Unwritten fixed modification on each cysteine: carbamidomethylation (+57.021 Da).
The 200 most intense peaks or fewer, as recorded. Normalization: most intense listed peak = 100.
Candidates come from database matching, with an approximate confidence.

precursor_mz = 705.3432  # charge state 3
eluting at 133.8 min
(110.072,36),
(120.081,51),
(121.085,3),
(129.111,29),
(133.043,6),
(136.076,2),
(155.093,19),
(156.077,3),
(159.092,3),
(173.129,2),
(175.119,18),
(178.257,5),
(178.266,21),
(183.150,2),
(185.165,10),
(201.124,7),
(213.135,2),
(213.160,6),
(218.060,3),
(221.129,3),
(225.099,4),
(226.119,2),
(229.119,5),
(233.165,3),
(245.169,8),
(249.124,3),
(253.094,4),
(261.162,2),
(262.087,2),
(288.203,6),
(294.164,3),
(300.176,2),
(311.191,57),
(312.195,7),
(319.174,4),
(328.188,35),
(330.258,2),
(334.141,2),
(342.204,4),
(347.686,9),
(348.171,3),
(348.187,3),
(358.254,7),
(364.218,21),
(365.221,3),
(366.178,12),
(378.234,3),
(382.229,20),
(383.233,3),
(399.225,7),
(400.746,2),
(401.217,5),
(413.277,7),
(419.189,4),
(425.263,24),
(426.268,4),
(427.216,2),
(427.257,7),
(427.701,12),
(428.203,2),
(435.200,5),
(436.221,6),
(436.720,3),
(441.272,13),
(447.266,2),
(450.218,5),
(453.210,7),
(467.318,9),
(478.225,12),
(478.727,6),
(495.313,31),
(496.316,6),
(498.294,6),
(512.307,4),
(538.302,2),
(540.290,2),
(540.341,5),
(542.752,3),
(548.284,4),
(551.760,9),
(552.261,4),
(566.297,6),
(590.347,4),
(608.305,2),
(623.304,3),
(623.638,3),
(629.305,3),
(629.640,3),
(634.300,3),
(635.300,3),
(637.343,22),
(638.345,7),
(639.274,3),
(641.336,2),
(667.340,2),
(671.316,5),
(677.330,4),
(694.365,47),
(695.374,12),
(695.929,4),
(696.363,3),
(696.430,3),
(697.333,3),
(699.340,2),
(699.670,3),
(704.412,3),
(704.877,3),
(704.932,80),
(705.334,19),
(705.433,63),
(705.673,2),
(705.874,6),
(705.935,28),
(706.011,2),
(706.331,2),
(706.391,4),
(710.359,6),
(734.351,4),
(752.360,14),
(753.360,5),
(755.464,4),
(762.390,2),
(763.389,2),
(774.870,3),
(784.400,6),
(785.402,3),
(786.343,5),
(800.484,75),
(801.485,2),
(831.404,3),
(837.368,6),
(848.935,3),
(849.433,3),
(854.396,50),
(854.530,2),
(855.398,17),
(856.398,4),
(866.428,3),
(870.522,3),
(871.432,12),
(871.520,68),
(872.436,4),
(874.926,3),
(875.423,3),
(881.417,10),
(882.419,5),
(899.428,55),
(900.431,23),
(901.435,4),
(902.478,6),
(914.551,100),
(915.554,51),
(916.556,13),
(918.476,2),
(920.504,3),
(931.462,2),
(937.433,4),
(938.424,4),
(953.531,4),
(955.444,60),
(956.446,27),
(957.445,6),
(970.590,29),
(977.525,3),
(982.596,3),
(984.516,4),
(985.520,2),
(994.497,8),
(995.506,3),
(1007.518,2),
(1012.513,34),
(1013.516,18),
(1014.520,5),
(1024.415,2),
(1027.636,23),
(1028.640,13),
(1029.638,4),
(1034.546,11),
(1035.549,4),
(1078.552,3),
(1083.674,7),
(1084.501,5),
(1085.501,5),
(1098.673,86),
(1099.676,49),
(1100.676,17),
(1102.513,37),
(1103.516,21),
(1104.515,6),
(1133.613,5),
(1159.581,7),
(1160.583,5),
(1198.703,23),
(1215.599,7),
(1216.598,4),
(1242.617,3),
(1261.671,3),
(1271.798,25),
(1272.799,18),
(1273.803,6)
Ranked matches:
  IDHSLEGFLFTCGPDHIR, probability 0.99
Precursor error: +1.3 ppm
Bonds covered: 16 of 17
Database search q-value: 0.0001
From protein: Hypothetical conserved protein (RHE_CH02881, Q2K687)
Taxon: Rhizobium etli
Observed mass: 2113.008 Da
Assignments:
- 110.072: immonium H
- 120.081: immonium F
- 121.085: immonium F isotope
- 133.043: immonium C(cam)
- 175.119: y1
- 201.124: a2
- 213.135: y3++
- 218.060: CG internal
- 221.129: FT-CO internal
- 225.099: HS internal
- 229.119: b2
- 233.165: FL-CO internal
- 249.124: FT internal
- 253.094: DH internal
- 261.162: FL internal
- 262.087: TC internal
- 288.203: y2
- 319.174: y5++
- 334.141: EGF internal
- 347.686: y6++
- 348.171: b6++
- 348.187: y6++ isotope
- 366.178: b3
- 419.189: y7-NH3++
- 425.263: y3
- 426.268: y3 isotope
- 427.701: y7++
- 428.203: y7++ isotope
- 435.200: b4-H2O
- 450.218: b8++
- 453.210: b4
- 478.225: y8++
- 478.727: y8++ isotope
- 538.302: a5
- 540.290: y4
- 542.752: y9-H2O++
- 548.284: b5-H2O
- 551.760: y9++
- 552.261: y9++ isotope
- 566.297: b5
- 608.305: y10++
- 629.305: y16+++
- 629.640: y16+++ isotope
- 637.343: y5
- 638.345: y5 isotope
- 677.330: b6-H2O
- 694.365: y6
- 695.374: y6 isotope
- 699.340: p-H2O+++
- 699.670: p-H2O+++ isotope
- 734.351: b7-H2O
- 752.360: b7
- 753.360: b7 isotope
- 774.870: y13++
- 831.404: y14++
- 837.368: y7-NH3
- 854.396: y7
- 855.398: y7 isotope
- 856.398: y7 2nd isotope
- 871.432: a8
- 872.436: a8 isotope
- 874.926: y15++
- 875.423: y15++ isotope
- 881.417: b8-H2O
- 882.419: b8-H2O isotope
- 899.428: b8
- 900.431: b8 isotope
- 901.435: b8 2nd isotope
- 937.433: y8-H2O
- 938.424: y8-NH3
- 955.444: y8
- 956.446: y8 isotope
- 957.445: y8 2nd isotope
- 984.516: a9
- 985.520: a9 isotope
- 994.497: b9-H2O
- 995.506: b9-H2O isotope
- 1012.513: b9
- 1013.516: b9 isotope
- 1014.520: b9 2nd isotope
- 1084.501: y9-H2O
- 1085.501: y9-H2O isotope
- 1102.513: y9
- 1103.516: y9 isotope
- 1104.515: y9 2nd isotope
- 1159.581: b10
- 1160.583: b10 isotope
- 1215.599: y10
- 1216.598: y10 isotope
- 1242.617: b11-H2O

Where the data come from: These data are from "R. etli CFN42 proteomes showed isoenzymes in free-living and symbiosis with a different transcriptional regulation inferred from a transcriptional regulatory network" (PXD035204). Sample organism: Rhizobium etli CFN 42. Conditions of this sample: strain: CFN42; material: free-living cells; setting: free-living culture; time: 6 h growth; medium: minimal medium with ammonium chloride and succinate. Proteolysis was carried out with trypsin. Spectra from LTQ, fragmentation method HCD.